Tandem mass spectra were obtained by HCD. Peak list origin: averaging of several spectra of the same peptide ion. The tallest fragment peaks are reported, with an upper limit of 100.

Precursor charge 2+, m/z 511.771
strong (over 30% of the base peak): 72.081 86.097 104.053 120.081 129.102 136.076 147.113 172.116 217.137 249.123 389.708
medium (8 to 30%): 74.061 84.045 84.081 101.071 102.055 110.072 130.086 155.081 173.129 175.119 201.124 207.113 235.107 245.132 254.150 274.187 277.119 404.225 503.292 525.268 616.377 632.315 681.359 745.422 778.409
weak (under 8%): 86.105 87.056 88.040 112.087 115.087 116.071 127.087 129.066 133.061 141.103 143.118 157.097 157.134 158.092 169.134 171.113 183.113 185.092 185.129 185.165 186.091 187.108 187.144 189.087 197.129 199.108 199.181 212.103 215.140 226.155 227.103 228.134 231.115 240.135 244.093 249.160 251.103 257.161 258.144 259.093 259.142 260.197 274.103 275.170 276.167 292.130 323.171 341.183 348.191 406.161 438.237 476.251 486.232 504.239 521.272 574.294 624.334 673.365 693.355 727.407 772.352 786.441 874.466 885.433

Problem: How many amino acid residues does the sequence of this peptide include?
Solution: Residue count: 9.

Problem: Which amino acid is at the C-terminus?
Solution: Lysine, symbol K.

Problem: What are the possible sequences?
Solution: MIPGVSYQK 0.99

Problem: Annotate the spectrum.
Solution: 147.113: y1 | 275.170: y2 | 438.237: y3 | 525.268: y4 | 624.334: y5 | 681.359: y6 | 341.183: y6++ | 778.409: y7 | 389.708: y7++ | 245.132: b2 | 129.102: y1-H2O | 130.086: y1-NH3 | 257.161: y2-H2O | 258.144: y2-NH3 | 874.466: y8-NH3 | 217.137: a2 | 127.087: internal PG-CO | 155.081: internal PG | 157.097: internal GV | 187.108: internal VS | 251.103: internal SY | 254.150: internal PGV | 292.130: internal YQ | 504.239: internal PGVSY | 72.081: imm V | 84.045: imm Q-NH3 | 84.081: imm K-NH3 | 86.097: imm L/I | 101.071: imm Q | 104.053: imm M | 136.076: imm Y

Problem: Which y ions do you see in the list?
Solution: y1, y2, y3, y4, y5, y6 and y7.

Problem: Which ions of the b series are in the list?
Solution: b2.

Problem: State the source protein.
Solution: 2,4-dienoyl-CoA reductase [(2E)-enoyl-CoA-producing] (fadH, P42593), residues 591 to 599.

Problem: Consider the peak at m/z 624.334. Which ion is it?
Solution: For m/z 624.334, the assignment is y5: the last 5 residues (VSYQK), charge 1+.